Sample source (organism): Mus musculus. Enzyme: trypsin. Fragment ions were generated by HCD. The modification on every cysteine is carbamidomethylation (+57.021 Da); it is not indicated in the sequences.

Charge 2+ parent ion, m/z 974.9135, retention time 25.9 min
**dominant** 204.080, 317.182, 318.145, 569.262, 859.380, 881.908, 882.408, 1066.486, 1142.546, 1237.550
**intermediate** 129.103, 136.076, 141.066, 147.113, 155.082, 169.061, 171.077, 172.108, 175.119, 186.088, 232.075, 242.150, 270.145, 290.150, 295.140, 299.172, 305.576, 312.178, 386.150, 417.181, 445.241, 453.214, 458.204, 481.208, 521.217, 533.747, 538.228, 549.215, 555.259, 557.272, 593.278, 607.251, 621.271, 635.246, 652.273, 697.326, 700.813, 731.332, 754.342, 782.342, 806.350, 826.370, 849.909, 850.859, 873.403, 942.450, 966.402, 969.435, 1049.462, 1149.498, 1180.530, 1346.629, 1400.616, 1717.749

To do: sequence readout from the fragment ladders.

A neutral mass of 1947.812 Da follows from the precursor at m/z 974.9135 with charge 2+.

Stepping through the y ions from the C-terminus, beginning from water plus a proton (19.018):
y1 175.119: +156.101 = R
y2 312.178: +137.059 = H
y4 569.262: +257.084 = a gap that fits C(+57.02) + P, or E + Q (order open)
y5 697.326: +128.064 = Q
y6 754.342: +57.016 = G
y7 882.408: +128.066 = Q
y8 969.435: +87.027 = S
y9 1066.486: +97.051 = P
y10 1180.530: +114.044 = N
y11 1237.550: +57.020 = G
y12 1400.616: +163.066 = Y
y(n) 1717.749: +317.133 = a gap that fits M + W (order open)
End of the y ladder to MH+: 231.07 = a gap that fits A + C(+57.02) (order open)

In the b series, reading runs from the N-terminus and begins at a proton (1.007):
b2 232.075: +231.068 = a gap that fits A + C(+57.02) (order open)
b4 386.150: +154.075 = a gap that fits G + P (order open)
b5 549.215: +163.065 = Y

Putting the steps together: [231.068 Da][154.075 Da]YYGNPSQGQ[257.084 Da]HR. This is not a full sequence.

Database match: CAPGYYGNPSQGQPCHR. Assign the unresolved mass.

231.068 Da is C(cam)A, whose residues add up to 231.068.
154.075 Da is PG, whose residues add up to 154.074.
257.084 Da is PC(cam), whose residues add up to 257.083.
Whole peptide: calculated 1947.810 Da, measured 1947.812.

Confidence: confident
Peak identities: 175.119 (y1); 312.178 (y2); 569.262 (y4); 697.326 (y5); 754.342 (y6); 882.408 (y7); 969.435 (y8); 1066.486 (y9); 533.747 (y9²⁺); 1180.530 (y10); 1237.550 (y11); 1400.616 (y12); 700.813 (y12²⁺); 782.342 (y13²⁺); 1717.749 (y15); 859.380 (y15²⁺); 232.075 (b2); 386.150 (b4); 549.215 (b5); 1049.462 (y9-NH3); 850.859 (y15-NH3²⁺); 204.080 (a2); 521.217 (a5); 966.402 (prec-NH3²⁺); 155.082 (internal PG); 186.088 (internal QG); 318.145 (internal PGY); 481.208 (internal PGYY); 538.228 (internal PGYYG); 652.273 (internal PGYYGN); 136.076 (imm(Y))